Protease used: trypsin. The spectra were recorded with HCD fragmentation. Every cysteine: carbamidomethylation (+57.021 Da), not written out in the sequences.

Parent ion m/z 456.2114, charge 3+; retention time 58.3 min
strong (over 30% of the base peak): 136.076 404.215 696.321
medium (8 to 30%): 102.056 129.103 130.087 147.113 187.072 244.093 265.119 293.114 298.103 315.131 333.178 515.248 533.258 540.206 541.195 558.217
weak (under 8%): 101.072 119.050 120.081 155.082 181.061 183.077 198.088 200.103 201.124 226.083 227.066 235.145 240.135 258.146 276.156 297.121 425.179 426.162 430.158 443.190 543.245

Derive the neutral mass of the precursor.
A neutral mass of 1365.612 Da follows from (m/z − 1.00728) × 3.

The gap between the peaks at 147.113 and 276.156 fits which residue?
Observed 129.043, residue mass 129.043, matched to glutamate (E).

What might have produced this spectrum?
{"QDAQDLYEAGEK": "99%"}

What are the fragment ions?
101.072 a1
102.056 imm(E)
129.103 y1-H2O
130.087 y1-NH3
136.076 imm(Y)
147.113 y1
187.072 internal DA
200.103 internal AQ
226.083 b2-H2O
227.066 b2-NH3
244.093 b2
258.146 y2-H2O
265.119 internal YE-CO
276.156 y2
293.114 internal YE
297.121 b3-H2O
298.103 b3-NH3
315.131 b3
333.178 y3
404.215 y4
425.179 b4-H2O
426.162 b4-NH3
430.158 internal DAQD
443.190 b4
515.248 y5-H2O
533.258 y5
540.206 b5-H2O
541.195 b5-NH3
558.217 b5
696.321 y6

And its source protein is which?
Annexin A4 (ANXA4, P09525), residues 173 to 184.